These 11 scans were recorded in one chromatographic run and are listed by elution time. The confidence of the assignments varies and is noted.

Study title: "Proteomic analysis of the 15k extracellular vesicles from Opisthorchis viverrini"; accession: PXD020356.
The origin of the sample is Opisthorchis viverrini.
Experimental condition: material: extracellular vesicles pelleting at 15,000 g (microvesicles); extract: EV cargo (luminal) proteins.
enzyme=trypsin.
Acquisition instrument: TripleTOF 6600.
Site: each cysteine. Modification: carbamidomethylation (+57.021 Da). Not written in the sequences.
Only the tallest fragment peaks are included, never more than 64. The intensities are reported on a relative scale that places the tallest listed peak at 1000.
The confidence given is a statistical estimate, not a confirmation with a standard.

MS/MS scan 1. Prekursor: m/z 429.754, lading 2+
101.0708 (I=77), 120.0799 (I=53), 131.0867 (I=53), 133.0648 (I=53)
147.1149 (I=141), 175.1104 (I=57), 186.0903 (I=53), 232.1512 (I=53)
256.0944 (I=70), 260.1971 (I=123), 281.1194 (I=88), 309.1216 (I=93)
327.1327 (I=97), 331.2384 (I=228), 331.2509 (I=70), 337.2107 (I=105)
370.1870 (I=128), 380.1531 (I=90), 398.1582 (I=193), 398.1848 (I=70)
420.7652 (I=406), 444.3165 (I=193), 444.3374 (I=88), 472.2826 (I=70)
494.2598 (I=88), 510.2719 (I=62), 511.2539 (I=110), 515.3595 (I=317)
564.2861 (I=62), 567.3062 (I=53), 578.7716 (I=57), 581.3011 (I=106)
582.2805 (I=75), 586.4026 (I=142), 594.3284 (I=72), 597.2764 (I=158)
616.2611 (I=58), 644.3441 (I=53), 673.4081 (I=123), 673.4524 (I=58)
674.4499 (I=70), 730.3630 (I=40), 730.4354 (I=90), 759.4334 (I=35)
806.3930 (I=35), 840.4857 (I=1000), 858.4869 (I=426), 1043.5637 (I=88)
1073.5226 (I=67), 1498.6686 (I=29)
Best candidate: QGSAAIALK
Posterior probability: 99%
Alternatives: none in contention
Mods: none
Cleavages seen: 8 of 8
Protein: Proteasome subunit alpha type-1 (T265_07486, A0A074ZCG0)
Species: Opisthorchis viverrini
Precursor neutral mass: 857.493 Da
Order not fixed by the main ion series: none
Annotated peaks: 515.3595 -> y5, 331.2384 -> y3, 444.3165 -> y4, 586.4026 -> y6, 147.1149 -> y1, 260.1971 -> y2, 511.2539 -> b6-NH3, 581.3011 -> b7-H2O, 337.2107 -> y7(2+), 327.1327 -> b4-NH3, 730.4354 -> y8, 101.0708 -> a1, 582.2805 -> b7-NH3, 256.0944 -> b3-NH3, 510.2719 -> b6-H2O, 186.0903 -> b2

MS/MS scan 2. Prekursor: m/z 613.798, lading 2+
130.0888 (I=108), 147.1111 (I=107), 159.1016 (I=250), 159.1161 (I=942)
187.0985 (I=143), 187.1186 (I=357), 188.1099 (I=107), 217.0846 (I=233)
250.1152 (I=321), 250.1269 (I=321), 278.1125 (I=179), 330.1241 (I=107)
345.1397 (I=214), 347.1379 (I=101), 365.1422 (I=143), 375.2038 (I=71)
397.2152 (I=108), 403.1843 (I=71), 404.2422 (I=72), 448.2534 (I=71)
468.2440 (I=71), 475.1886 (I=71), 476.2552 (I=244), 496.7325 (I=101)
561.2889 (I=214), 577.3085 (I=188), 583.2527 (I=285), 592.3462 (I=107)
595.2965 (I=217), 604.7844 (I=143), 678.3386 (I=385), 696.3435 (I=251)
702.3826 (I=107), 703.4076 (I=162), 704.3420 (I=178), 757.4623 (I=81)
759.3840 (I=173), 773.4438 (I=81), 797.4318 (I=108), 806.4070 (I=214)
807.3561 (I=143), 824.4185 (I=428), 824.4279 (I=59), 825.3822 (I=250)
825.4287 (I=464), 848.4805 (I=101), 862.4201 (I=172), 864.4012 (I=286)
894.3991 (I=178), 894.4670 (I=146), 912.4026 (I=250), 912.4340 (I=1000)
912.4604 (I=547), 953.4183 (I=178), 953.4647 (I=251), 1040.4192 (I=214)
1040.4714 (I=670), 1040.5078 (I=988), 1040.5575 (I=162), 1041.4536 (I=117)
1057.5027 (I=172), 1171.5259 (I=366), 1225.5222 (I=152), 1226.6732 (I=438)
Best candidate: SVSEQLDAYSK
Posterior probability: 85%
Alternatives: none in contention
Mods: none
Cleavages seen: 7 of 10
Precursor neutral mass: 1225.581 Da
Order not fixed by the main ion series: S1-V2, L6-D7, Y9-S10
Annotated peaks: 1040.4714 -> y9, 824.4185 -> y7, 678.3386 -> y6-H2O, 953.4647 -> y8, 696.3435 -> y6, 806.4070 -> y7-H2O, 604.7844 -> p-H2O(2+), 130.0888 -> y1-NH3, 397.2152 -> y3, 147.1111 -> y1, 403.1843 -> b4, 468.2440 -> y4

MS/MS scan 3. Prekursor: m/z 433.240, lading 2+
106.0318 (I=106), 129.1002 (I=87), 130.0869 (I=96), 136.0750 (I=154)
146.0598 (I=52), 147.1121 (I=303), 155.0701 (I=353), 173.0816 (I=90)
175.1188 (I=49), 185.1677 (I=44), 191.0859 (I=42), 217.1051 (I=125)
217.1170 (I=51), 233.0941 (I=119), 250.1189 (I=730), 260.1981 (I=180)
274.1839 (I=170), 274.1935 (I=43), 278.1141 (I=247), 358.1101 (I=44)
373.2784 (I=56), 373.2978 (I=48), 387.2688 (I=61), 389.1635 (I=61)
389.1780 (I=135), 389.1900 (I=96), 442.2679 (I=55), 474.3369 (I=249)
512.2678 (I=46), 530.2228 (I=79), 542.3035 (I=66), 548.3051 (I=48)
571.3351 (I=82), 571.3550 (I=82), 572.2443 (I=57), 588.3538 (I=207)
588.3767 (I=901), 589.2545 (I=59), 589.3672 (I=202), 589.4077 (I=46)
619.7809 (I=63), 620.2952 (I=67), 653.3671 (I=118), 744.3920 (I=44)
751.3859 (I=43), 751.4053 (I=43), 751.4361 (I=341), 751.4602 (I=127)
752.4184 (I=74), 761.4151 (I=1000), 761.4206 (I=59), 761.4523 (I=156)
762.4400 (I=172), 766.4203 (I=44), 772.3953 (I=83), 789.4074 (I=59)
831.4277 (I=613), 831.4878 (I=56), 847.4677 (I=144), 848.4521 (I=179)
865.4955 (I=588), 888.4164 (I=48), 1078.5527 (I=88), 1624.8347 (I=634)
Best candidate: NYNTLLK
Posterior probability: 95%
Alternatives: none in contention
Mods: none
Cleavages seen: 6 of 6
Protein: Peptidase M60 domain-containing protein (X801_06948, A0A1S8WRW9)
Species: Opisthorchis viverrini
Precursor neutral mass: 864.465 Da
Order not fixed by the main ion series: none
Annotated peaks: 588.3767 -> y5, 250.1189 -> a2, 751.4361 -> y6, 147.1121 -> y1, 474.3369 -> y4, 278.1141 -> b2, 260.1981 -> y2, 136.0750 -> Y immonium, 130.0869 -> y1-NH3, 571.3351 -> y5-NH3, 589.2545 -> b5-NH3, 373.2784 -> y3, 442.2679 -> internal NTLL

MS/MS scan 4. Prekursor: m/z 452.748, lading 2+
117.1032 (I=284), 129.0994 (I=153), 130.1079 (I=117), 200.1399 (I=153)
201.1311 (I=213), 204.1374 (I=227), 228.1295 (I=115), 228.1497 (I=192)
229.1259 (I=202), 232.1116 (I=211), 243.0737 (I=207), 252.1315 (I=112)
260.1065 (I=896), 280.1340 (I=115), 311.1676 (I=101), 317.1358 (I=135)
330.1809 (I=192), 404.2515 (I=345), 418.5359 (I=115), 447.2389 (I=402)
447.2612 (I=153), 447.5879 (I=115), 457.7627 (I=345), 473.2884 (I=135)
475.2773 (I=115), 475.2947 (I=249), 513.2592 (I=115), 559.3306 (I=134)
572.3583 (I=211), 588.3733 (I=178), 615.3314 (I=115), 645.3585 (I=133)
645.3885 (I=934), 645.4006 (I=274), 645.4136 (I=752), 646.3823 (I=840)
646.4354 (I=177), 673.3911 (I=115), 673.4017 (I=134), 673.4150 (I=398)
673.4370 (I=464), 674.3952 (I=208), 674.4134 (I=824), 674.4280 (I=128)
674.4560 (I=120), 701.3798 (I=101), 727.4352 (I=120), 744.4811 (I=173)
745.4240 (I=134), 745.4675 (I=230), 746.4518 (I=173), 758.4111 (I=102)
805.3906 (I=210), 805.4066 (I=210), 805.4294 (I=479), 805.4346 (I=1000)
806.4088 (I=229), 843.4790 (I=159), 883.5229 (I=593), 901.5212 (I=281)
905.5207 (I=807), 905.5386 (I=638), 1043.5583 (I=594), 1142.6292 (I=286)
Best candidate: VCGLASLGK
Posterior probability: 95%
Alternatives: none in contention
Mods: only the fixed ones
Cleavages seen: 6 of 8
Precursor neutral mass: 903.481 Da
Order not fixed by the main ion series: S6-L7, G8-K9
Annotated peaks: 645.3885 -> y7, 260.1065 -> b2, 805.4294 -> y8, 404.2515 -> y4, 475.2947 -> y5, 204.1374 -> y2, 232.1116 -> a2, 588.3733 -> y6

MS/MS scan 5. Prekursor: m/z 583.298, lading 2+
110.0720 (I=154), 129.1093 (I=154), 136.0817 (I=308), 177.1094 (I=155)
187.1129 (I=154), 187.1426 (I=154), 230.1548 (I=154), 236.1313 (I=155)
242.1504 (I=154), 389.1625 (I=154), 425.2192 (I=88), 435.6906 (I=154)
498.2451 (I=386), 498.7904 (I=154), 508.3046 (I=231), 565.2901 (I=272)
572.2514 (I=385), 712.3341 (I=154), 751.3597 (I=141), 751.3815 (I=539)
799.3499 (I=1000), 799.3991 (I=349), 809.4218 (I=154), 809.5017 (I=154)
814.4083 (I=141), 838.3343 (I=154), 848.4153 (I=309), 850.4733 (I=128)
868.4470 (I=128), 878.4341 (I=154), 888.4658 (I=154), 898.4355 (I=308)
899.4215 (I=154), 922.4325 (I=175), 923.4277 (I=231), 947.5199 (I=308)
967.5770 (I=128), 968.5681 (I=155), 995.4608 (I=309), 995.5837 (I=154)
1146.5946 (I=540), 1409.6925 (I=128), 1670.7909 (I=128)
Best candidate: none found
Precursor neutral mass: 1164.581 Da

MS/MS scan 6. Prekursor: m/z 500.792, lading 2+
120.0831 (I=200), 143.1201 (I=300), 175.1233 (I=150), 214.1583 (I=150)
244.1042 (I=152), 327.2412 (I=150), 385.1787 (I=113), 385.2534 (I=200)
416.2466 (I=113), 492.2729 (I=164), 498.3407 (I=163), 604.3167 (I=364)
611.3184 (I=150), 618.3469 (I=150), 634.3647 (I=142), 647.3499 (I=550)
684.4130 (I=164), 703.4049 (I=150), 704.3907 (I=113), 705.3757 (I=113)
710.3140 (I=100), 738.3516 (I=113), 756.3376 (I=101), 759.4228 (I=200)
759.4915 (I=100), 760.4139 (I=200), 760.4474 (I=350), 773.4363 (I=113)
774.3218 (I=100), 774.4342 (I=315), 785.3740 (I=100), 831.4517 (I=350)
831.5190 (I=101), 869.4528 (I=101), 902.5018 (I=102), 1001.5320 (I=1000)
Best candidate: no reliable match
Precursor neutral mass: 999.569 Da

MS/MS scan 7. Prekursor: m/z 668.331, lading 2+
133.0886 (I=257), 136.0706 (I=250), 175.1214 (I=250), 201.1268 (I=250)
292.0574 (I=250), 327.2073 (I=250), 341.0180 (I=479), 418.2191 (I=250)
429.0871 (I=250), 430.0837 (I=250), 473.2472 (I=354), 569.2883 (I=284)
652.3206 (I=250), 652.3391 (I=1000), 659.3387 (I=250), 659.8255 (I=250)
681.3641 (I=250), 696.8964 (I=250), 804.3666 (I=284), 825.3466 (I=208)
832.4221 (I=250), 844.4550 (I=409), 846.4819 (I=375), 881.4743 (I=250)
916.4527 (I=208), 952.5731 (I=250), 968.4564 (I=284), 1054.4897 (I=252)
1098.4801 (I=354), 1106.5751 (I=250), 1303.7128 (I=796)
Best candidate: no confident match
Precursor neutral mass: 1334.647 Da

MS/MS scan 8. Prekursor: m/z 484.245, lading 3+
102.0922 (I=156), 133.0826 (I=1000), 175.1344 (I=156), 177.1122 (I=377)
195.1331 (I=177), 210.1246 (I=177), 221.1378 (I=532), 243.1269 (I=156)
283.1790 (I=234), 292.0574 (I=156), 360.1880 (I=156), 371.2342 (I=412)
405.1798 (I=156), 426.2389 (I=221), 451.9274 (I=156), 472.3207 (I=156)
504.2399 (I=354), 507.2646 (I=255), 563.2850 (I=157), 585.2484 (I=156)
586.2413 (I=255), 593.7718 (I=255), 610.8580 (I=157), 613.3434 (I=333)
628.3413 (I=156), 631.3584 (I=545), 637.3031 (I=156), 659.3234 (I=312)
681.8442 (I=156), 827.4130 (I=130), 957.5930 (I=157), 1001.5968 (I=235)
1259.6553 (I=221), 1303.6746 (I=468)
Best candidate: no peptide assigned
Precursor neutral mass: 1449.713 Da

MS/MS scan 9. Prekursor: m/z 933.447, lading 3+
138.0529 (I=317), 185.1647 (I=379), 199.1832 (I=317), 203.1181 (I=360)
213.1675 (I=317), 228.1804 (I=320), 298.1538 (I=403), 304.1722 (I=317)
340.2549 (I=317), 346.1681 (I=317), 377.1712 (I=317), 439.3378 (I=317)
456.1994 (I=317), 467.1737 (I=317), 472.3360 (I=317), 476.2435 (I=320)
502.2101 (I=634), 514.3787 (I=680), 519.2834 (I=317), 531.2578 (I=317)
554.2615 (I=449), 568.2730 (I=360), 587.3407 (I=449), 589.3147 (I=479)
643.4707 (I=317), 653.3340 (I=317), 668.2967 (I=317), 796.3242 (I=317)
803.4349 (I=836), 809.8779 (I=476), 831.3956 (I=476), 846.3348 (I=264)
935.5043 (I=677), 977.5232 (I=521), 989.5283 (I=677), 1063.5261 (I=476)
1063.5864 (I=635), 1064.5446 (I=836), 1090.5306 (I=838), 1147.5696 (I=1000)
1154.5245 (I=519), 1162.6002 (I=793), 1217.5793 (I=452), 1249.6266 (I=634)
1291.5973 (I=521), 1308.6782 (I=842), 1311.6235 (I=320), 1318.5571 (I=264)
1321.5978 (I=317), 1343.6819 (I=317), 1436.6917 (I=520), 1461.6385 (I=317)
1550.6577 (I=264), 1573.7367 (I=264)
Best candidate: DDGLTPLHQACINNSVEMCELLLR
Posterior probability: 90%
Alternatives: none in contention
Mods: only the fixed ones
Cleavages seen: 7 of 23
Protein: Uncharacterized protein (T265_06287, A0A074ZSY9)
Species: Opisthorchis viverrini
Precursor neutral mass: 2797.319 Da
Order not fixed by the main ion series: D1-T5, P6-I12, E17-M18, C19-E20, L21-R24
Annotated peaks: 803.4349 -> y6, 1162.6002 -> y9, 514.3787 -> y4, 502.2101 -> b5, 1249.6266 -> y10, 809.8779 -> b15-H2O(2+), 831.3956 -> b8-H2O, 1063.5261 -> y8, 1321.5978 -> b12

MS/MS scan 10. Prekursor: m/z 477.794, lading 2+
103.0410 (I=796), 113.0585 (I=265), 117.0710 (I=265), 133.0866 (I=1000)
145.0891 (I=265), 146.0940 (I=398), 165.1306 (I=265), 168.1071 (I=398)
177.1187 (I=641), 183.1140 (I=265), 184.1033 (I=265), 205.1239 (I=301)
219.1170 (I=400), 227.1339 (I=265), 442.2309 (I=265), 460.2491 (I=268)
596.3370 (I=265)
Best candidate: no reliable match
Precursor neutral mass: 953.573 Da

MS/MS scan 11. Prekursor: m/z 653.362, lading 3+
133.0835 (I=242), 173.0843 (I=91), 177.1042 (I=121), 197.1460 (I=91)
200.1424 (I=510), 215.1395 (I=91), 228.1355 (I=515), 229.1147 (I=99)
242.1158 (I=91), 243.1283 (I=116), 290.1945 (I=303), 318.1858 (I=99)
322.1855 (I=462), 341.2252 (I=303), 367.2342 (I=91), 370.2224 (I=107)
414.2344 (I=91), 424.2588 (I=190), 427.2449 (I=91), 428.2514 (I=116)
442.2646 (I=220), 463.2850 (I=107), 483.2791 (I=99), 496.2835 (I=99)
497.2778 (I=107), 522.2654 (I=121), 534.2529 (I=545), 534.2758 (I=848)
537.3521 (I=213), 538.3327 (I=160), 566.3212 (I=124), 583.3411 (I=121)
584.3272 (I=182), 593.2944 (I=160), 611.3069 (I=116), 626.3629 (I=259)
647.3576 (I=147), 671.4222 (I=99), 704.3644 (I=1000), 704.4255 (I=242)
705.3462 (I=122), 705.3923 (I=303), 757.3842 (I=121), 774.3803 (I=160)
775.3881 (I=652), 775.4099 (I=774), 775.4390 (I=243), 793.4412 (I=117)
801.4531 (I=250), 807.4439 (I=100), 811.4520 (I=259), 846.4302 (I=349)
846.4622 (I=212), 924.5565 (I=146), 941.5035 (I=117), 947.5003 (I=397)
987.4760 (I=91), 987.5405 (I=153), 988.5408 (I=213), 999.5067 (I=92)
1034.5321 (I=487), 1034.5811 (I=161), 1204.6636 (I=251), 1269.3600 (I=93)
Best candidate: NIITLAGAGISTAAGIPDFR
Posterior probability: 99%
Alternatives: none in contention
Mods: none
Cleavages seen: 12 of 19
Protein: Deacetylase sirtuin-type domain-containing protein (T265_14142, A0A074ZEQ5)
Species: Opisthorchis viverrini
Precursor neutral mass: 1957.064 Da
Order not fixed by the main ion series: N1-I2, L5-G9, P17-D18, F19-R20
Annotated peaks: 704.3644 -> y6, 534.2758 -> y4, 775.4099 -> y7, 228.1355 -> b2, 200.1424 -> a2, 1034.5321 -> y10, 322.1855 -> y2, 947.5003 -> y9, 341.2252 -> b3, 811.4520 -> b9, 442.2646 -> b4, 537.3521 -> b5-H2O, 846.4622 -> y8, 424.2588 -> b4-H2O, 538.3327 -> b5-NH3, 647.3576 -> y5, 924.5565 -> b10, 757.3842 -> y7-H2O, 793.4412 -> b9-H2O, 215.1395 -> internal IT